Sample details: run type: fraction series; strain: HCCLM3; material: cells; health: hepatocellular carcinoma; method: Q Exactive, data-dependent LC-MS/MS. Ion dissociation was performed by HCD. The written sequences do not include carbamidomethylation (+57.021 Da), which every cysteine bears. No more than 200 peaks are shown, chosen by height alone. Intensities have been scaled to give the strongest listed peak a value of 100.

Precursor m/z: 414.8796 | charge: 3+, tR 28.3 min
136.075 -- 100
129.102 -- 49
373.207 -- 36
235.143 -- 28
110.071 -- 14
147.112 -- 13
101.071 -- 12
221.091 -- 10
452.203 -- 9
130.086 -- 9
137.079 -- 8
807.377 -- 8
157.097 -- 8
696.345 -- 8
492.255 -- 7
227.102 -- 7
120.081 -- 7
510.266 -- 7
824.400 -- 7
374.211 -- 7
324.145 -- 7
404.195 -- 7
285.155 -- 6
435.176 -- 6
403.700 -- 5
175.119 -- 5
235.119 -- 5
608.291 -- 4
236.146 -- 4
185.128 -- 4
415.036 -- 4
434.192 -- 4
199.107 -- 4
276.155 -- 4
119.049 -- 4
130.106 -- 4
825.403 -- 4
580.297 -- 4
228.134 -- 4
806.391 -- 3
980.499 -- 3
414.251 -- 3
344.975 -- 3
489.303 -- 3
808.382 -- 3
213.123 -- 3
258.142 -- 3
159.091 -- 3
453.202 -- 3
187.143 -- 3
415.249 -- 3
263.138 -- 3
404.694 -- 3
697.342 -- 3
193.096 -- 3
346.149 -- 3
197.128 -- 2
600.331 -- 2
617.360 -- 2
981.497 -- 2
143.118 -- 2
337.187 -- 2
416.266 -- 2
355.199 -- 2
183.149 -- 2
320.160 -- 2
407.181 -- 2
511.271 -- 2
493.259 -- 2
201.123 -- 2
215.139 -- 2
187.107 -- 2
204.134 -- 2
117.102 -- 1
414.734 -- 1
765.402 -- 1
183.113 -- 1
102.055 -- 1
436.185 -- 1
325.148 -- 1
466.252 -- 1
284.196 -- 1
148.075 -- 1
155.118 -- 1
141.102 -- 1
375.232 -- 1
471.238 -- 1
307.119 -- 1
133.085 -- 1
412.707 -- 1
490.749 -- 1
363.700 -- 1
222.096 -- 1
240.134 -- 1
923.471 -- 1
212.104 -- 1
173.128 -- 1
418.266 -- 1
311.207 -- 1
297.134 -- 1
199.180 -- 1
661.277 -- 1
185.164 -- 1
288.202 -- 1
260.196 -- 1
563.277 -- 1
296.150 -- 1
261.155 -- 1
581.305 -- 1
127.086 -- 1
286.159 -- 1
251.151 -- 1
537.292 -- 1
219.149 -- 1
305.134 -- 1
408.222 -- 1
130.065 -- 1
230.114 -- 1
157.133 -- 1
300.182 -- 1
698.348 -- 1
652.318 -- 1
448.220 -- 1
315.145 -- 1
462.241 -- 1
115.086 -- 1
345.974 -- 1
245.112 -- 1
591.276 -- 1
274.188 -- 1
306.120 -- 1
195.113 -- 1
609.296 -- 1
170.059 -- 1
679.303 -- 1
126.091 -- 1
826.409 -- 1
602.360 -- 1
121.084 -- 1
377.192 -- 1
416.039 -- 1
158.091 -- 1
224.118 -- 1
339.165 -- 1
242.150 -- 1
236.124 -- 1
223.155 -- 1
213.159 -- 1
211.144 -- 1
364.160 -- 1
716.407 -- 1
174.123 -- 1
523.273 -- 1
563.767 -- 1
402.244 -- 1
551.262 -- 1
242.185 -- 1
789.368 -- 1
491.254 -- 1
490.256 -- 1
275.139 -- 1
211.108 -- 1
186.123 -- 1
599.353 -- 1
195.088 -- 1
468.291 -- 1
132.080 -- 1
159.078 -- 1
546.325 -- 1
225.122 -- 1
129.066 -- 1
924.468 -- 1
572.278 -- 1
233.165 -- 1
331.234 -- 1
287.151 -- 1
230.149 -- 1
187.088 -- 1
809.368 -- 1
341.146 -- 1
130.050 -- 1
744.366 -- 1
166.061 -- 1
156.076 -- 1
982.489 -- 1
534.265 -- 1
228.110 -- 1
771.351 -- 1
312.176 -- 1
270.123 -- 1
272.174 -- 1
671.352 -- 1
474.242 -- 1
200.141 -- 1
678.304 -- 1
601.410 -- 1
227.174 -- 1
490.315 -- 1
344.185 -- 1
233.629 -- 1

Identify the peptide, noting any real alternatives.
VYGVQWHPEK (confidence 99%)

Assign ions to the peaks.
m/z 101.071: immonium Q
m/z 102.055: immonium E
m/z 110.071: immonium H
m/z 129.102: y1-H2O
m/z 130.086: y1-NH3
m/z 136.075: immonium Y
m/z 137.079: immonium Y iso1
m/z 147.112: y1
m/z 157.097: int. GV
m/z 159.091: immonium W
m/z 187.107: y3++
m/z 193.096: int. YG-CO
m/z 199.107: int. PE-CO
m/z 200.141: int. VQ-CO
m/z 221.091: int. YG
m/z 222.096: int. YG iso1
m/z 227.102: int. PE
m/z 228.134: int. VQ
m/z 235.119: int. HP
m/z 235.143: a2
m/z 236.124: int. HP iso1
m/z 236.146: a2 iso1
m/z 258.142: y2-H2O
m/z 263.138: b2
m/z 276.155: y2
m/z 285.155: int. GVQ
m/z 286.159: int. GVQ iso1
m/z 287.151: int. QW-CO
m/z 296.150: int. WH-CO
m/z 315.145: int. QW
m/z 320.160: b3
m/z 324.145: int. WH
m/z 325.148: int. WH iso1
m/z 346.149: int. HPE-H2O
m/z 355.199: y3-H2O
m/z 364.160: int. HPE
m/z 373.207: y3
m/z 374.211: y3 iso1
m/z 403.700: y6-H2O++
m/z 404.195: y6-NH3++
m/z 404.694: y6-NH3++ iso1
m/z 412.707: y6++
m/z 448.220: int. YGVQ
m/z 452.203: int. QWH
m/z 453.202: int. QWH iso1
m/z 462.241: y7++
m/z 490.749: y8++
m/z 491.254: y8++ iso1
m/z 492.255: y4-H2O
m/z 493.259: y4-H2O iso1
m/z 510.266: y4
m/z 511.271: y4 iso1
m/z 563.277: y9-H2O++
m/z 563.767: y9-NH3++
m/z 572.278: y9++
m/z 696.345: y5
m/z 697.342: y5 iso1
m/z 698.348: y5 iso2
m/z 806.391: y6-H2O
m/z 807.377: y6-NH3
m/z 808.382: y6-NH3 iso1
m/z 824.400: y6
m/z 825.403: y6 iso1
m/z 826.409: y6 iso2
m/z 923.471: y7
m/z 924.468: y7 iso1
m/z 980.499: y8
m/z 981.497: y8 iso1